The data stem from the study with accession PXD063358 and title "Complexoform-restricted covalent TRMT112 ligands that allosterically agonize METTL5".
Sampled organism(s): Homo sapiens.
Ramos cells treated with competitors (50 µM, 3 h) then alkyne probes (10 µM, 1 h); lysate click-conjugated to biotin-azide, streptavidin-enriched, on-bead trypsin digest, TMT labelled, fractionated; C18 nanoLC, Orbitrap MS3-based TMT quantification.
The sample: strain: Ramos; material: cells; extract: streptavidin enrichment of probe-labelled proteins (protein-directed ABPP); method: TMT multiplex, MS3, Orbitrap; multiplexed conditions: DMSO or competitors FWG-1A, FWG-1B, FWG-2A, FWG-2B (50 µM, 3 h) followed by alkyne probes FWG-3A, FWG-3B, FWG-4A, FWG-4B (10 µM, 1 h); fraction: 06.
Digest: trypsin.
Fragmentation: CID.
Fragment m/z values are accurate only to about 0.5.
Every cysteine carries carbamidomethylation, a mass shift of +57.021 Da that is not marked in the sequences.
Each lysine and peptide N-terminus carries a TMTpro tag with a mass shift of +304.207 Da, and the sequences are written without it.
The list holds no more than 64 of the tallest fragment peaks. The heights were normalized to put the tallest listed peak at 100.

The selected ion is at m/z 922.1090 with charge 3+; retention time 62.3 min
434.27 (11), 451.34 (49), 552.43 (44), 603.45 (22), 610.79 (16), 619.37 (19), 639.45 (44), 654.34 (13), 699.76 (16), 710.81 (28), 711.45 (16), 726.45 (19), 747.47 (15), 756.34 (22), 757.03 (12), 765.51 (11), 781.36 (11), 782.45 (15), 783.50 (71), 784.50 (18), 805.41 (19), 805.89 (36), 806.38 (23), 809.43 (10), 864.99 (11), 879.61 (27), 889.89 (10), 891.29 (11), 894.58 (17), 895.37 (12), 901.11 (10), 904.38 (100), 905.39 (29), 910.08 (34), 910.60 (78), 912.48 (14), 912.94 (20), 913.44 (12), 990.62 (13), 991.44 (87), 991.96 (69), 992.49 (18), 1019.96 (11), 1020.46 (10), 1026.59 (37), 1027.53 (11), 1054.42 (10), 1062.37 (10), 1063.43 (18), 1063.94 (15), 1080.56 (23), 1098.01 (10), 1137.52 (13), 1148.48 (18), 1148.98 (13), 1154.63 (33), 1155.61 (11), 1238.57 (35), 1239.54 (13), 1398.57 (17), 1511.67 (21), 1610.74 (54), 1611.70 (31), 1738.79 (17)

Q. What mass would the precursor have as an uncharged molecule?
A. 2763.305 Da, which is the difference m/z − 1.00728 multiplied by 3.

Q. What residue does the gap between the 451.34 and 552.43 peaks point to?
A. The spacing of 101.09 matches threonine (T), whose residue mass is 101.05.

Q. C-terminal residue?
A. That is lysine (K).

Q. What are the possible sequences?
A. EGQWDCSACLVQNEGSSTK
Confidence: almost certain, 99%

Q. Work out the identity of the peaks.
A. {"434.27": "b1+", "451.34": "y1+", "552.43": "y2+", "619.37": "b3+", "639.45": "y3+", "699.76": "b9++", "726.45": "y4+", "747.47": "b10-H2O++", "756.34": "b10++", "765.51": "y5-H2O+", "783.50": "y5+", "784.50": "y5+ 13C", "805.41": "b4+", "805.89": "b11++", "894.58": "y6-H2O+", "912.48": "y6+", "991.44": "b14++", "1019.96": "b15++", "1026.59": "y7+", "1027.53": "y7+ 13C", "1063.43": "b16++ or b6-NH3+", "1080.56": "b6+", "1098.01": "b17-H2O++", "1137.52": "y17++", "1154.63": "y8+", "1155.61": "y8+ 13C", "1238.57": "b8+", "1239.54": "b8+ 13C", "1398.57": "b9+", "1511.67": "b10+", "1610.74": "b11+", "1611.70": "b11+ 13C", "1738.79": "b12+"}

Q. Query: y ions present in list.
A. y1, y2, y3, y4, y5, y6, y7, y8 and y17.

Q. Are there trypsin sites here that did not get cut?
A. It has none.

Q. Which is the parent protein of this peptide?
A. E3 SUMO-protein ligase RanBP2 (RANBP2, P49792), residues 1480 to 1498.

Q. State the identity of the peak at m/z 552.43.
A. Peak at m/z 552.43, assigned y2+: the last 2 residues (TK), charge 1+.